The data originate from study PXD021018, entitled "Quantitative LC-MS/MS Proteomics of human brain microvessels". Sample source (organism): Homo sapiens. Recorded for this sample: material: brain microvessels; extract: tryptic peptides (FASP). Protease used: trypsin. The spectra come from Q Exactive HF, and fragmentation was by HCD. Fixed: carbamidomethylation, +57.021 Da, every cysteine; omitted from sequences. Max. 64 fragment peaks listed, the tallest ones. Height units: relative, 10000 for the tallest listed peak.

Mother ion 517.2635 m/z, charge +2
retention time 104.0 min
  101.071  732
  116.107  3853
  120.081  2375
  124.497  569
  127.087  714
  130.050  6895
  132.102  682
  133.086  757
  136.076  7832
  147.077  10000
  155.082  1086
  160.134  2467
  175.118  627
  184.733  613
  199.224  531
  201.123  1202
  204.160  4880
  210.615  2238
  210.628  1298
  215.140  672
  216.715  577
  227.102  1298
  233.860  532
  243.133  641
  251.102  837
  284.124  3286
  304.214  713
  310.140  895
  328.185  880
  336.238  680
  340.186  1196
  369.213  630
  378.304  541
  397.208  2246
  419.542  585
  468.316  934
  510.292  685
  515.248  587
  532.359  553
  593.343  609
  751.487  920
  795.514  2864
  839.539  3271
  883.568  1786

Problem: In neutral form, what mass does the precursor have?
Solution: 1032.512 Da, obtained as 2 × (m/z − 1.00728).

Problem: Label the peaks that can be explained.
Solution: Q immonium (101.071); a2 (127.087); y1-NH3 (130.050); Y immonium (136.076); y1 (147.077); b2 (155.082); int(EL-CO) (215.140); int(PE) (227.102); int(EL) (243.133); b3 (284.124); y2 (310.140); int(LVD) (328.185); int(PEL) (340.186); a4 (369.213); b4 (397.208); b5 (510.292)

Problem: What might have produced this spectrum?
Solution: GPELLVDYQ, 0.99

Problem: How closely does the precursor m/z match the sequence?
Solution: The calculated m/z is 517.2637, so the error is -0.3 ppm.

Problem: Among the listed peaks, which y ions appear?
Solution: y1 and y2.

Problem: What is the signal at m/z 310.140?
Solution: At m/z 310.140: y2, corresponding to the last 2 residues (YQ), charge 1+.